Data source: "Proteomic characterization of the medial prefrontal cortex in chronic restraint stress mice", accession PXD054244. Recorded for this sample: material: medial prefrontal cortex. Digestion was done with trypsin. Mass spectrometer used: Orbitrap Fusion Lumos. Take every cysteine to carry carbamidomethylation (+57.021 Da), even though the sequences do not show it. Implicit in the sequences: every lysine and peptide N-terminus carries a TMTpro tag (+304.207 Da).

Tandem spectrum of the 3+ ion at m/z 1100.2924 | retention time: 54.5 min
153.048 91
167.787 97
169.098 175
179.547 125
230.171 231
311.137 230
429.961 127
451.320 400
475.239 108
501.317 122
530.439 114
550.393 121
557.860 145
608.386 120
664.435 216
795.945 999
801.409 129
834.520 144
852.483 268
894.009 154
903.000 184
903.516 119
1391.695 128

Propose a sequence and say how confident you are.
* KYTLTMEDLTPALSEYGINVK (secure, 99%)

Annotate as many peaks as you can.
451.320 (y1) | 550.393 (y2) | 664.435 (y3) | 501.317 (b3++) | 557.860 (b4++) | 608.386 (b5++) | 795.945 (b8++) | 852.483 (b9++) | 903.000 (b10++) | 903.516 (y14-H2O++) | 894.009 (b10-H2O++) | 169.098 (PA internal)

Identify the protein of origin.
Transcription initiation factor TFIID subunit 10 (Taf10, Q8K0H5), residues 192 to 212.

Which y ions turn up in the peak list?
y1, y2 and y3.

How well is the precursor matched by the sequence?
Since the calculated m/z is 1100.2857, the error works out to +6.1 ppm.

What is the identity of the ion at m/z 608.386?
The peak at m/z 608.386 is b5++: the first 5 residues (KYTLT), charge 2+.